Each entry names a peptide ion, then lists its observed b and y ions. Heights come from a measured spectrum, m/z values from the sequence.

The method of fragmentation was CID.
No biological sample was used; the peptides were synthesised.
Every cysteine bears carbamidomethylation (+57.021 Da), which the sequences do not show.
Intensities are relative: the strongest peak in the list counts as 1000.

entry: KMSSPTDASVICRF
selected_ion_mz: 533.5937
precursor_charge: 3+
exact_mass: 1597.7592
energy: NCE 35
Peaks
1004.472 ... 110 <b(10)>
905.403 ... 70 <b(9)>
818.371 ... 50 <b(8)>
781.403 ... 70 <y(6)>
747.334 ... 30 <b(7)>
735.839 ... 80 <y(13)²⁺>
717.347 ... 820 <b(13)²⁺>
694.370 ... 120 <y(5)>
670.319 ... 20 <y(12)²⁺>
639.297 ... 90 <b(12)²⁺>
632.307 ... 20 <b(6)>
626.803 ... 30 <y(11)²⁺>
595.302 ... 1000 <y(4)>
583.287 ... 10 <y(10)²⁺>
559.282 ... 400 <b(11)²⁺>
502.740 ... 500 <b(10)²⁺>
484.237 ... 170 <y(8)²⁺>
482.218 ... 410 <y(3)>
453.205 ... 110 <b(9)²⁺>
434.207 ... 70 <b(4)>
426.723 ... 20 <y(7)²⁺>
409.689 ... 90 <b(8)²⁺>
391.205 ... 50 <y(6)²⁺>
374.171 ... 20 <b(7)²⁺>
347.689 ... 20 <y(5)²⁺>
347.175 ... 70 <b(3)>
322.187 ... 70 <y(2)>
298.155 ... 170 <y(4)²⁺>
217.607 ... 10 <b(4)²⁺>
166.086 ... 90 <y(1)>

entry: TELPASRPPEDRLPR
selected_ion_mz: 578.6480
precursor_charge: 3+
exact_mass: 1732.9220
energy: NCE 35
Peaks
1193.580 ... 23 <b(11)>
1078.553 ... 92 <b(10)>
979.532 ... 11 <y(8)>
780.412 ... 23 <b(14)²⁺>
755.405 ... 23 <b(7)>
752.423 ... 241 <y(13)²⁺>
695.881 ... 1000 <y(12)²⁺>
675.344 ... 46 <b(12)²⁺>
656.384 ... 23 <y(5)>
647.355 ... 57 <y(11)²⁺>
611.836 ... 11 <y(10)²⁺>
568.320 ... 23 <y(9)²⁺>
541.357 ... 57 <y(4)>
490.270 ... 57 <y(8)²⁺>
385.256 ... 46 <y(3)>
344.182 ... 46 <b(3)>
328.696 ... 391 <y(5)²⁺>
272.172 ... 34 <y(2)>
271.182 ... 161 <y(4)²⁺>
231.098 ... 253 <b(2)>

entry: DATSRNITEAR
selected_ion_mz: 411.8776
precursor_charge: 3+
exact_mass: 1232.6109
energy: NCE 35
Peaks
645.295 ... 30 <b(6)>
524.281 ... 1000 <y(9)²⁺>
494.738 ... 20 <b(9)²⁺>
476.246 ... 340 <y(4)>
473.757 ... 180 <y(8)²⁺>
430.241 ... 80 <y(7)²⁺>
379.693 ... 160 <b(7)²⁺>
375.151 ... 130 <b(4)>
352.190 ... 10 <y(6)²⁺>
323.151 ... 10 <b(6)²⁺>
295.169 ... 20 <y(5)²⁺>
288.119 ... 30 <b(3)>
246.156 ... 60 <y(2)>
238.627 ... 40 <y(4)²⁺>
187.071 ... 100 <b(2)>

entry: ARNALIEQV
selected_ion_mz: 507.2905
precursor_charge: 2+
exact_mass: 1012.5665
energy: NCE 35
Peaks
896.495 ... 80 <b(8)>
786.436 ... 20 <y(7)>
768.436 ... 350 <b(7)>
639.394 ... 1000 <b(6)>
601.356 ... 20 <y(5)>
526.310 ... 310 <b(5)>
488.271 ... 180 <y(4)>
471.772 ... 20 <y(8)²⁺>
448.751 ... 1000 <b(8)²⁺>
413.226 ... 50 <b(4)>
384.722 ... 130 <b(7)²⁺>
375.187 ... 360 <y(3)>
342.188 ... 20 <b(3)>
320.200 ... 10 <b(6)²⁺>
246.145 ... 150 <y(2)>
228.146 ... 130 <b(2)>